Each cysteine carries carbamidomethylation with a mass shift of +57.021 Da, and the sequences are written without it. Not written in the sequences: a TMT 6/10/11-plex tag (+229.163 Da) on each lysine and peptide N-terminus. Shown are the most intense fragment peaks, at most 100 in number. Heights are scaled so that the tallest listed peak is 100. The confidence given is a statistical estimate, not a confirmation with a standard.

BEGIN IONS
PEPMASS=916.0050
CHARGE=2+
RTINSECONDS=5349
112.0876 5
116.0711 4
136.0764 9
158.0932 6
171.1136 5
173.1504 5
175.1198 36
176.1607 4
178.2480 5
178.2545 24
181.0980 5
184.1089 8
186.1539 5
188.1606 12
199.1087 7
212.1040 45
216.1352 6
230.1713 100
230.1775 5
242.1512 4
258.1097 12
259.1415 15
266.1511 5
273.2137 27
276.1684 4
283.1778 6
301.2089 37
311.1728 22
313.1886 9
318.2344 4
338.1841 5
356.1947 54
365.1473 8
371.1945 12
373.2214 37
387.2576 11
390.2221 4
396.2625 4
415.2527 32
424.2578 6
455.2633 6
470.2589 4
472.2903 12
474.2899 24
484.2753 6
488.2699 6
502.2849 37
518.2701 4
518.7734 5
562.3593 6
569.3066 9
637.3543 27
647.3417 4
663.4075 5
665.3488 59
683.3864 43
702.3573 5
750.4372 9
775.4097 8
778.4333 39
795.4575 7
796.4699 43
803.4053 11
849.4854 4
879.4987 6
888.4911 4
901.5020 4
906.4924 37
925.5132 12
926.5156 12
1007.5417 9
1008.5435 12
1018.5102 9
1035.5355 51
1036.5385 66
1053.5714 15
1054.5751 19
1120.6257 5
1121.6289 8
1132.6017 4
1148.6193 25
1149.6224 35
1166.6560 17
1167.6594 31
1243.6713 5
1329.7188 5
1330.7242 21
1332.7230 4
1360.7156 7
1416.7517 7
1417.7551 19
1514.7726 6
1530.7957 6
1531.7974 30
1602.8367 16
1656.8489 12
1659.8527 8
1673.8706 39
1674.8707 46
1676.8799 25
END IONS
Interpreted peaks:
  112.09 imm. R-17
  136.08 imm. Y
  158.09 y1-17
  171.11 int. PT-28
  175.12 y1
  181.10 int. PT-18
  184.11 int. PN-28
  199.11 int. PT
  212.10 int. PN
  230.17 intact tag
  242.15 int. LQ
  258.11 int. QE
  259.14 y2-17
  273.21 a1
  276.17 y2
  301.21 b1
  311.17 int. PNV
  356.19 y3-17
  365.15 int. NSY
  371.19 int. LQE
  373.22 y3
  387.26 a2
  390.22 y7-17^2
  415.25 b2
  424.26 int. LPNV
  455.26 y4-17
  472.29 y4
  474.29 a3
  484.28 b3-18
  502.28 b3
  518.77 y9-17^2
  569.31 y5-17
  637.35 a4
  647.34 b4-18
  665.35 b4
  683.39 y6
  750.44 a5
  778.43 b5
  796.47 y7
  906.49 b6
  925.51 y8
  926.52 y8+i
  1007.54 a7
  1018.51 b7-17
  1035.54 b7
  1036.54 y9-17
  1053.57 y9
  1054.58 y9+i
  1120.63 a8
  1148.62 b8
  1149.62 y10-17
  1166.66 y10
  1329.72 y11
  1416.75 y12
  1530.80 y13
Proposed sequence: ANSYLQELPNVPTR
Probability: 0.99
Mods: only the fixed ones; Theoretical neutral mass: 1829.9839 Da; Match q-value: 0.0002; Taxon: Desulfitobacterium hafniense; Stretches of unproven order: P9-N10

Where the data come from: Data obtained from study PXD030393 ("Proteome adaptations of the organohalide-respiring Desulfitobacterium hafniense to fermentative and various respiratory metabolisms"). Sampled organism(s): Desulfitobacterium hafniense DCB-2. Conditions of this sample: strain: DCB-2; material: cells; extract: OFF-Gel peptide fraction; fraction: 07. Digestion enzyme: trypsin. The mass spectrometer used was Orbitrap Fusion Lumos, with HCD as the fragmentation method.